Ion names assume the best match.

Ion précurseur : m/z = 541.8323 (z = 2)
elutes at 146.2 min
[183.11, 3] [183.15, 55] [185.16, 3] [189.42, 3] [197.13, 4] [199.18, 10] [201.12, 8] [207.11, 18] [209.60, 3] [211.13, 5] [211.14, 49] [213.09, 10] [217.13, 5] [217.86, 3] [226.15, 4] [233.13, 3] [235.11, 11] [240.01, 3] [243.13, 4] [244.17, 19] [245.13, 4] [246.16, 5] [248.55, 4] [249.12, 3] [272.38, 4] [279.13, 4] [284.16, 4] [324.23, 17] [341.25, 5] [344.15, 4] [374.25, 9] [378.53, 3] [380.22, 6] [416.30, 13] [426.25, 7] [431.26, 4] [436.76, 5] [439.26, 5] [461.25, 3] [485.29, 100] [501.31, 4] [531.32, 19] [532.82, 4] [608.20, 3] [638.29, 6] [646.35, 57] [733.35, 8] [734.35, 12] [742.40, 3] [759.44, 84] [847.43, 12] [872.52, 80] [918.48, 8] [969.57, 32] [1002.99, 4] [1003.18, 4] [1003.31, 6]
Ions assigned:
  183.15 a2
  211.14 b2
  324.23 b3
  344.15 internal IDD
  380.22 y6++
  416.30 y3
  436.76 y7++
  439.26 internal PLID
  485.29 y8++
  531.32 y4
  646.35 y5
  742.40 y6-NH3
  759.44 y6
  872.52 y7
  969.57 y8
Plausible peptides:
#1 LPLIDDLKR (99%)
PTMs: none | Theoretical neutral mass: 1081.6495 Da | Precursor mass error: +0.5 ppm | Cleavages seen: 6 of 8 | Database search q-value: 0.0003 | Taxon: Chlorobaculum tepidum | Neutral mass: 1081.650 Da

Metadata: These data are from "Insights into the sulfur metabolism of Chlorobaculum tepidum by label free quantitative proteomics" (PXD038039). Origin (species): Chlorobaculum tepidum TLS. Sample details: material: whole cell lysate; time: 20 hours post incubation. The protease here was trypsin. Fragmentation used: HCD.